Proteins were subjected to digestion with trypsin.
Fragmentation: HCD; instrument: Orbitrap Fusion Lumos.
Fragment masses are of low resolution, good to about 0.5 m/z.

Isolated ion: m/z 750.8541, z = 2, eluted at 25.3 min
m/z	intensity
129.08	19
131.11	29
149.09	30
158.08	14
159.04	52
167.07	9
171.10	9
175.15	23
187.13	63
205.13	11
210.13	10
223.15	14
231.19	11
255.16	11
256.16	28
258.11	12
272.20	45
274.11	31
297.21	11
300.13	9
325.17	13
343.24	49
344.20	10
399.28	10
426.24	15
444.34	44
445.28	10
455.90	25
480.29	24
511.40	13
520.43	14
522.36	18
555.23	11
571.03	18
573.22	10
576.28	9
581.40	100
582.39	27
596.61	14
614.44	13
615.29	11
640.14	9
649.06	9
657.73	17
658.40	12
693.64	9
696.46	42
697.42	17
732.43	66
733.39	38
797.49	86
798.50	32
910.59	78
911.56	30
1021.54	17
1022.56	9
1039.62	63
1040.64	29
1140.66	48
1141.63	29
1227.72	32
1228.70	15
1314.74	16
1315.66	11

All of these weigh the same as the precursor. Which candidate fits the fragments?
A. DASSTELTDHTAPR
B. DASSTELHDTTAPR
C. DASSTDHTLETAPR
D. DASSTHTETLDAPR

Option: A; peptide: DASSTELTDHTAPR.

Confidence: 99%
Matched peaks:
| m/z | ion |
|---|---|
| 175.15 | y1 |
| 272.20 | y2 |
| 343.24 | y3 |
| 444.34 | y4 |
| 581.40 | y5 |
| 696.46 | y6 |
| 797.49 | y7 |
| 399.28 | y7 2+ |
| 910.59 | y8 |
| 455.90 | y8 2+ |
| 1039.62 | y9 |
| 1140.66 | y10 |
| 1227.72 | y11 |
| 614.44 | y11 2+ |
| 1314.74 | y12 |
| 693.64 | y13 2+ |
| 187.13 | b2 |
| 274.11 | b3 |
| 158.08 | y1-NH3 |
| 255.16 | y2-NH3 |
| 426.24 | y4-H2O |
| 1021.54 | y9-H2O |
| 649.06 | y12-H2O 2+ |
| 256.16 | b3-H2O |
| 573.22 | b6-H2O |
| 159.04 | a2 |
| 520.43 | y9 2+ or b10-H2O 2+ |
| 445.28 | y4 iso1 |
| 582.39 | y5 iso1 |
| 697.42 | y6 iso1 |
| 798.50 | y7 iso1 |
| 911.56 | y8 iso1 |
| 1040.64 | y9 iso1 |
| 1141.63 | y10 iso1 |
| 1228.70 | y11 iso1 |
| 1315.66 | y12 iso1 |